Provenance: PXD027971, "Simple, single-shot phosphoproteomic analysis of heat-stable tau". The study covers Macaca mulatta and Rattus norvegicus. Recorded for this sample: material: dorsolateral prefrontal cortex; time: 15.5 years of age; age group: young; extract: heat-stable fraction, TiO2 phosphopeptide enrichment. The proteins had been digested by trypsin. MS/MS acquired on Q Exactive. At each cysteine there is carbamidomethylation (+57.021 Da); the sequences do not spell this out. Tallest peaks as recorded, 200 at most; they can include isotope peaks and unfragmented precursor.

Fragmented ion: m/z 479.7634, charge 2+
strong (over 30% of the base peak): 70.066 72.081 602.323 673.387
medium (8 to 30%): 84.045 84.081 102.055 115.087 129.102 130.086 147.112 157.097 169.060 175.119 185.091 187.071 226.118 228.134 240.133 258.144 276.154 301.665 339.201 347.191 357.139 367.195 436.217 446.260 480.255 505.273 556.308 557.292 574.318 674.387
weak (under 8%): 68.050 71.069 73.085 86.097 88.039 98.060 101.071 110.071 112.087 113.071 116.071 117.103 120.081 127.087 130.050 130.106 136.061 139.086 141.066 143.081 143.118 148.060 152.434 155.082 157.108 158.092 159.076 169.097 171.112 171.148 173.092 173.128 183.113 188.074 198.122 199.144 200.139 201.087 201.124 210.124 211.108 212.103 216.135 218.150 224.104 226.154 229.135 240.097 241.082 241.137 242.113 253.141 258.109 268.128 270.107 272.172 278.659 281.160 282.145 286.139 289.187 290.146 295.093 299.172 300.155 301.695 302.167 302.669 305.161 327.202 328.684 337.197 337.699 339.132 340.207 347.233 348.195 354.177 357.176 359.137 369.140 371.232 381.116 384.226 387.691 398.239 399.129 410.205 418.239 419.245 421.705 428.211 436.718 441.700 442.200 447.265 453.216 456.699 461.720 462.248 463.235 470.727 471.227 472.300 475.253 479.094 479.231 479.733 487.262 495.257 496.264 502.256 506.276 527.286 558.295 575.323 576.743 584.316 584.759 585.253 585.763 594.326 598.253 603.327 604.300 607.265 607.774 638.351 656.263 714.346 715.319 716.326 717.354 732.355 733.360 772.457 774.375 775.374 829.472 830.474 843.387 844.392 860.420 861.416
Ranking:
1) EGVVQVAEK | 99%
Mods: none | Error: -0.9 ppm | Cleavages seen: 8 of 8 | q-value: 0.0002 | From protein: Beta-synuclein (SNCB, H9FYT2) | Organism: Macaca mulatta | Residues the ladder does not order: none
Peak identities: 147.112 y1, 276.154 y2, 347.191 y3, 446.260 y4, 574.318 y5, 673.387 y6, 337.197 y6^2+, 772.457 y7, 829.472 y8, 187.071 b2, 286.139 b3, 129.102 y1-18, 130.086 y1-17, 556.308 y5-18, 557.292 y5-17, 278.659 y5-18^2+, 328.684 y6-17^2+, 169.060 b2-18, 268.128 b3-18, 367.195 b4-18, 495.257 b5-18, 594.326 b6-18, 102.055 a1, 159.076 a2, 258.144 a3, 143.118 int VA-28, 157.097 int GV, 171.112 int VA, 171.148 int VV-28, 173.092 int AE-28, 199.144 int VV, 200.139 int VQ-28, 201.087 int AE, 228.134 int VQ, 282.145 int VAE-18, 299.172 int QVA, 300.155 int VAE, 327.202 int VVQ, 384.226 int GVVQ, 398.239 int VQVA, 428.211 int QVAE, 72.081 Imm-V, 84.045 Imm-E-18, 84.081 Imm-K-17, 101.071 Imm-Q, 73.085 Imm-V M+1, 130.106 y1-18 M+1, 188.074 b2 M+1, 229.135 int VQ M+1, 337.699 y6^2+ M+1, 348.195 y3 M+1, 447.265 y4 M+1, 558.295 y5-17 M+1, 575.323 y5 M+1, 674.387 y6 M+1, 830.474 y8 M+1